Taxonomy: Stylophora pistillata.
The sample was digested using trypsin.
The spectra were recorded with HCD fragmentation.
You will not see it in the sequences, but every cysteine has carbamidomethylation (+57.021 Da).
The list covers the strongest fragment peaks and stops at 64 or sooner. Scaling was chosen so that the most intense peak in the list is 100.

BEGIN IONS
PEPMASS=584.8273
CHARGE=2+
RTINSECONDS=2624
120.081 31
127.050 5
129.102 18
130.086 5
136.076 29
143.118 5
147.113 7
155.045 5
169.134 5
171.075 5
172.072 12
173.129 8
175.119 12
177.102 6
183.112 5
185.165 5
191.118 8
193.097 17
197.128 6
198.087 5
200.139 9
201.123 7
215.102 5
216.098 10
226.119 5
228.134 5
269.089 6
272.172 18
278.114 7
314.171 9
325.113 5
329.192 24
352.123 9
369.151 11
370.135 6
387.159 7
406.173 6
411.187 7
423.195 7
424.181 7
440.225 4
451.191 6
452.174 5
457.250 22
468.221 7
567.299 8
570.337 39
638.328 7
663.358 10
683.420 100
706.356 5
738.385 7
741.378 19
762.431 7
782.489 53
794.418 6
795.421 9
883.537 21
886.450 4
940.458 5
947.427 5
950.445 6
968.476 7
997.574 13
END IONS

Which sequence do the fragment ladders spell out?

The precursor is at m/z 584.8273, its charge is 2+, and its neutral mass is 1167.640 Da.

y ladder, starting at 19.018 for water plus a proton, read from the C-terminus:
y1 175.119: +156.101 = R
y2 272.172: +97.053 = P
y3 329.192: +57.020 = G
y4 457.250: +128.058 = Q
y5 570.337: +113.087 = L/I
y6 683.420: +113.083 = L/I
y7 782.489: +99.069 = V
y8 883.537: +101.048 = T
y9 997.574: +114.037 = N
From the final y ion to the whole peptide (MH+): 171.07 = tentatively G + N, order unknown

Start at 1.007 (a proton) and follow the b series from the N-terminus:
b2 172.072: +171.065 = tentatively G + N, order unknown
b4 387.159: +215.087 = tentatively N + T, or Q + S, order unknown

Combined: [gap 171.065]NTVLLQGPR. These steps give only the mass of each gap. I and L are not distinguished.

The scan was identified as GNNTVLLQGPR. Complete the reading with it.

171.065 = GN (calculated 171.064)
Whole peptide: calculated 1167.636 Da, measured 1167.640.

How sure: confident, 99%
Fragment ions: b2-NH3 = 155.05, b2 = 172.07, int TV-CO = 173.13, y1 = 175.12, int TV-H2O = 183.11, int NT-H2O = 198.09, int TV = 201.12, int NT = 216.10, b3-NH3 = 269.09, y2 = 272.17, y3 = 329.19, b4-H2O = 369.15, b4-NH3 = 370.14, b4 = 387.16, y4-NH3 = 440.23, y4 = 457.25, b5-H2O = 468.22, y5 = 570.34, y6 = 683.42, y7 = 782.49, y8 = 883.54, y9 = 997.57